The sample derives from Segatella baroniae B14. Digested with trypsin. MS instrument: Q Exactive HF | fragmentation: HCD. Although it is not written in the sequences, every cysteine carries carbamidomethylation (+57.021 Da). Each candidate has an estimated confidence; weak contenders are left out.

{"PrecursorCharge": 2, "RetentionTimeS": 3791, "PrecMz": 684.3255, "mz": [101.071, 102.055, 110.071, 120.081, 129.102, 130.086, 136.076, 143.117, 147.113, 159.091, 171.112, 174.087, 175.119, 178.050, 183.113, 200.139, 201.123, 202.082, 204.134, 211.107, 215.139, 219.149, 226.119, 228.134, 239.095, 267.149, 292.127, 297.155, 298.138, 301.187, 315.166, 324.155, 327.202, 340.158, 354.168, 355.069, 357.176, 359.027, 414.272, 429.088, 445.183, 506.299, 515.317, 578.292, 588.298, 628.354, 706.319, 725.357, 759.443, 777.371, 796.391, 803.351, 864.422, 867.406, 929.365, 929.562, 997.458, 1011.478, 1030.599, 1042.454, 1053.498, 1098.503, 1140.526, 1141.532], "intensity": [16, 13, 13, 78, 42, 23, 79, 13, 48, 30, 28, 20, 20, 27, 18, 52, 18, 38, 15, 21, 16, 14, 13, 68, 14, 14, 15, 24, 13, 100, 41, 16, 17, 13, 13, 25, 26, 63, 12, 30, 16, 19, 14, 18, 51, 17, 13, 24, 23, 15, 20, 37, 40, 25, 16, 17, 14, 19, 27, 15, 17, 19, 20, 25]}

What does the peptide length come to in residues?
11 residues long.

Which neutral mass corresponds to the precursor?
The neutral mass is 1366.636 Da, from (m/z − 1.00728) × 2.

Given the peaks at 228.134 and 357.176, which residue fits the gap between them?
Peak-to-peak difference 129.042; matches glutamate (E), residue mass 129.043.

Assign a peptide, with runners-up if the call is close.
NLEFFEPDTQK, probability 99%

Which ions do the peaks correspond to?
imm. Q (101.07) | imm. E (102.06) | imm. F (120.08) | y1-H2O (129.10) | y1-NH3 (130.09) | y1 (147.11) | a2 (200.14) | b2-NH3 (211.11) | b2 (228.13) | b3 (357.18) | y5 (588.30) | y8 (1011.48) | y9 (1140.53) | y9 isotope (1141.53)